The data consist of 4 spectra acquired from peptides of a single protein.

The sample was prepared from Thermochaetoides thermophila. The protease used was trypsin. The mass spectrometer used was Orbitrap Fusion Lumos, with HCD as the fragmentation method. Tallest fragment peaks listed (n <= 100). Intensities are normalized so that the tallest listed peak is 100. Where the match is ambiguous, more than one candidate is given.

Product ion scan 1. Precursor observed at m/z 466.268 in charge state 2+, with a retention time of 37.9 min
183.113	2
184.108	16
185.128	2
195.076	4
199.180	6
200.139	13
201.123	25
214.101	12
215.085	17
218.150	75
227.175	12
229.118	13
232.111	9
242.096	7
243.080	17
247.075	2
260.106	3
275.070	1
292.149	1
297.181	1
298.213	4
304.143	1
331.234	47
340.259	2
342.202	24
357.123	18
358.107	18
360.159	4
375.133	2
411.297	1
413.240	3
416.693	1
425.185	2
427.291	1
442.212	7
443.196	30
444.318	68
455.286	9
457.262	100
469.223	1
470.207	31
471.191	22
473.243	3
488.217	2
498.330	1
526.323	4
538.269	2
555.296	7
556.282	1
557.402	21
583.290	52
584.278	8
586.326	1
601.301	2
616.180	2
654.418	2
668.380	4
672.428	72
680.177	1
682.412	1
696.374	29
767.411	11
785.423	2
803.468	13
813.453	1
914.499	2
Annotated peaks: y_2 +AK = 218.150 | y_3 +L = 331.234 | y_4 +L = 444.318 | y_5 +I = 557.402 | y_6 +D = 672.428 | y_7 +M = 803.468 | b_2 +QM = 260.106 | b_3 +D = 375.133 | b_4 +I = 488.217 | b_5 +L = 601.301 | b_7 +LA = 785.423 | y_2-H2O = 200.139 | y_2-NH3 = 201.123 | y_4-NH3 = 427.291 | y_6-H2O = 654.418 | b_2-H2O = 242.096 | b_2-NH3 = 243.080 | b_3-H2O = 357.123 | b_3-NH3 = 358.107 | b_4-H2O = 470.207 | b_4-NH3 = 471.191 | b_5-H2O = 583.290 | b_5-NH3 = 584.278 | b_6-H2O = 696.374 | b_7-H2O = 767.411 | a_2 = 232.111 | parent-H2O²⁺ = 457.262 | int. LA = 185.128 | int. IL-CO = 199.180 | int. IL = 227.175 | int. DI = 229.118 | int. MD = 247.075 | int. LLA = 298.213 | int. ILL = 340.259 | int. DIL = 342.202 | int. MDI = 360.159 | int. ILLA = 411.297 | int. DILL = 455.286 | int. MDIL = 473.243
Sequence: QMDILLAK
Reliability: 0.99

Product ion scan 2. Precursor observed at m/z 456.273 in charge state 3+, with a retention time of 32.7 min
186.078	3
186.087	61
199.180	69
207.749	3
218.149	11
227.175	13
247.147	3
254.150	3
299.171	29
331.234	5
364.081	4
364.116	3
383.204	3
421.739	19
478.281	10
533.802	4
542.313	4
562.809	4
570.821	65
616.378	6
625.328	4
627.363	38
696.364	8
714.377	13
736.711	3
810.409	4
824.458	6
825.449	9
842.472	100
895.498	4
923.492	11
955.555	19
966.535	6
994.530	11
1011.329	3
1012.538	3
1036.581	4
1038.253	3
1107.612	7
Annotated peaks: y_2 +AK = 218.149 | y_3 +L = 331.234 | y_5 +RE = 616.378 | y_7 +PE = 842.472 | y_7²⁺ = 421.739 | y_8 +L = 955.555 | y_8²⁺ = 478.281 | y_9²⁺ +Q = 542.313 | y_10²⁺ +G = 570.821 | y_11²⁺ +L = 627.363 | b_2 +LL = 227.175 | b_9 = 1036.581 | y_7-H2O = 824.458 | y_7-NH3 = 825.449 | y_9-NH3²⁺ = 533.802 | a_2 = 199.180 | int. GQ = 186.087 | int. LGQ = 299.171 | int. PER = 383.204 | int. PEREL = 625.328 | int. PERELA = 696.364
Sequence: LLGQLPERELAK
Reliability: 0.99

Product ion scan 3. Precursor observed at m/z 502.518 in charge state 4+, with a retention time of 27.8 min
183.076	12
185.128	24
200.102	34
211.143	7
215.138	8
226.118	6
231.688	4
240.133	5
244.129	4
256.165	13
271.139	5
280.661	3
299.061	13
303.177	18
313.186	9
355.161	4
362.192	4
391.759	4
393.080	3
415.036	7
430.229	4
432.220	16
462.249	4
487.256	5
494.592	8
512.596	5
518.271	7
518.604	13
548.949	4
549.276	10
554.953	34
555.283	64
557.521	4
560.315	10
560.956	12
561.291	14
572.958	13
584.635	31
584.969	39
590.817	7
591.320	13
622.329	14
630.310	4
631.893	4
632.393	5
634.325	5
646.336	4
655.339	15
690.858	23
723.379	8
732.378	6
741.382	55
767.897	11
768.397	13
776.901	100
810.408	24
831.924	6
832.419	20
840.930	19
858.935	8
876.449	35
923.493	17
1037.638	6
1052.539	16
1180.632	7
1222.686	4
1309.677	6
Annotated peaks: y_2 +QR = 303.177 | y_3 +E = 432.220 | y_4 +K = 560.315 | y_4²⁺ = 280.661 | y_5 +Y = 723.379 | y_5²⁺ = 362.192 | y_6 +S = 810.408 | y_7 +L = 923.493 | y_7²⁺ = 462.249 | y_8 +E = 1052.539 | y_9 +K = 1180.632 | y_9²⁺ = 590.817 | y_10 +E = 1309.677 | y_10²⁺ = 655.339 | y_11²⁺ +A = 690.858 | y_12²⁺ +T = 741.382 | y_12³⁺ = 494.592 | y_13²⁺ +A = 776.901 | y_13³⁺ = 518.271 | y_14²⁺ +Q = 840.930 | y_14³⁺ = 560.956 | y_15²⁺ +A = 876.449 | y_15³⁺ = 584.635 | y_16³⁺ +L = 622.329 | b_3 +AAL = 256.165 | y_10-H2O²⁺ = 646.336 | y_12-H2O²⁺ = 732.378 | y_13-H2O²⁺ = 767.897 | y_14-H2O²⁺ = 831.924 | y_14-NH3²⁺ = 832.419 | b_13-NH3²⁺ = 634.325 | int. AL = 185.128 | int. AQ = 200.102 | int. ATA-H2O = 226.118 | int. ATA = 244.129 | int. AQA = 271.139 | int. LAQ = 313.186 | int. TAEK = 430.229 | y_13³⁺ 13C = 518.604 | y_14³⁺ 13C = 561.291 | y_15³⁺ 13C = 584.969 | y_13-H2O²⁺ 13C = 768.397
Sequence: AALAQATAEKELSYKEQR
Reliability: 0.99

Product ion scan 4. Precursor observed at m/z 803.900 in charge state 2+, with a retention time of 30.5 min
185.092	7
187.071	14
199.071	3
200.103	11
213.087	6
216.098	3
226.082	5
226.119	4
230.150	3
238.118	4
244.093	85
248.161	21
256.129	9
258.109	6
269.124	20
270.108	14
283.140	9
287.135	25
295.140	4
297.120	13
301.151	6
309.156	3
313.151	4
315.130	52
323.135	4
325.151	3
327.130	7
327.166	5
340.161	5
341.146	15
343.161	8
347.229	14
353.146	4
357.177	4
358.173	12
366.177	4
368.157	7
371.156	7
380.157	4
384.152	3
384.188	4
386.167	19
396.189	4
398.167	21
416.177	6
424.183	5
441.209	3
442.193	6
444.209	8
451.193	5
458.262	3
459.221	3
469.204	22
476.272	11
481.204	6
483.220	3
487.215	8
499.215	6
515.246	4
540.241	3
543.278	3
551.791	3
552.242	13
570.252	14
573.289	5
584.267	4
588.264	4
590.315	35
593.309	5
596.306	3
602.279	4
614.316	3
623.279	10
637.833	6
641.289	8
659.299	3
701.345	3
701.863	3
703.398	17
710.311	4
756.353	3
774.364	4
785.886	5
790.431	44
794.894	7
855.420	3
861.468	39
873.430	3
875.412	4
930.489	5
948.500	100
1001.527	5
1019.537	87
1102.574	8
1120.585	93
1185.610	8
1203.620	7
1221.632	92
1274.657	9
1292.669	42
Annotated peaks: y_2 +TK = 248.161 | y_3 +V = 347.229 | y_4 +E = 476.272 | y_5 +N = 590.315 | y_6 +I = 703.398 | y_7 +S = 790.431 | y_8 +A = 861.468 | y_9 +S = 948.500 | y_10 +A = 1019.537 | y_11 +T = 1120.585 | y_12 +T = 1221.632 | y_13 +A = 1292.669 | b_2 +AD = 187.071 | b_3 +G = 244.093 | b_4 +A = 315.130 | b_5 +A = 386.167 | b_6 +T = 487.215 | b_7 +T = 588.264 | b_8 +A = 659.299 | y_2-H2O = 230.150 | y_4-H2O = 458.262 | y_5-NH3 = 573.289 | y_9-H2O = 930.489 | y_10-H2O = 1001.527 | y_11-H2O = 1102.574 | y_11-H2O²⁺ = 551.791 | y_12-H2O = 1203.620 | y_13-H2O = 1274.657 | y_13-H2O²⁺ = 637.833 | y_15-H2O²⁺ = 701.863 | b_3-H2O = 226.082 | b_4-H2O = 297.120 | b_5-H2O = 368.157 | b_6-H2O = 469.204 | b_7-H2O = 570.252 | b_8-H2O = 641.289 | a_3 = 216.098 | a_4 = 287.135 | a_5 = 358.173 | a_6 = 459.221 | parent-H2O²⁺ = 794.894 | int. GAA = 200.103 | int. GAAT = 301.151 | int. NEV-H2O = 325.151 | int. NEV = 343.161 | int. INE = 357.177 | int. SINE = 444.209
Sequence: ADGAATTASASINEVTK
Reliability: 0.99

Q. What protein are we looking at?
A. t-SNARE coiled-coil homology domain-containing protein (CTHT_0060980, G0SF67, Chaetomium thermophilum).

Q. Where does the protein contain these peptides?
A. ADGAATTASASINEVTK (222-238), AALAQATAEKELSYKEQR (256-273), LLGQLPERELAK (297-308), QMDILLAK (383-390).

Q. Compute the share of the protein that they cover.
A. Of 391 residues, they cover 55 (14%).